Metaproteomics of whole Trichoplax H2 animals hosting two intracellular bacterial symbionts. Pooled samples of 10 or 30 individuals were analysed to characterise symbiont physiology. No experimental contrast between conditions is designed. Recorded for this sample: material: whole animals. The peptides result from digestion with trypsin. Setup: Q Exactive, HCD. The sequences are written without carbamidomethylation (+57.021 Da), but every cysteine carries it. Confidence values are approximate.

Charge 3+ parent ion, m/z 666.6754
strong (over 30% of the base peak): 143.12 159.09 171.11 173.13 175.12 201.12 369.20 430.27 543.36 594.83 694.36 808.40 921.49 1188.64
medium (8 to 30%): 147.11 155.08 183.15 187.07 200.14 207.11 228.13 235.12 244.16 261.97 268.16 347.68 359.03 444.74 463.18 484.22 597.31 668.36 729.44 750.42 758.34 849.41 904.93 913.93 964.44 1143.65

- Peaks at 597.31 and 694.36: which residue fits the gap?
  Peak-to-peak difference 97.05; matches proline (P), residue mass 97.05.

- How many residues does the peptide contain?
  The peptide is 18 residues long.

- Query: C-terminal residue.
  Arginine, symbol R.

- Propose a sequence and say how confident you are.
  LSFGEEFPGIINPLDGHR [99%]

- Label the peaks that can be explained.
  * 143.12 = internal-GI-28
* 155.08 = internal-PG
* 171.11 = internal-GI
* 173.13 = a2
* 175.12 = y1
* 187.07 = internal-GE
* 200.14 = internal-IN-28
* 201.12 = b2
* 228.13 = internal-IN
* 268.16 = internal-PGI
* 347.68 = y6^2+
* 369.20 = y3
* 463.18 = internal-FGEE
* 484.22 = y4
* 594.83 = y11^2+
* 597.31 = y5
* 668.36 = y12^2+
* 694.36 = y6
* 808.40 = y7
* 921.49 = y8
* 964.44 = b9
* 1188.64 = y11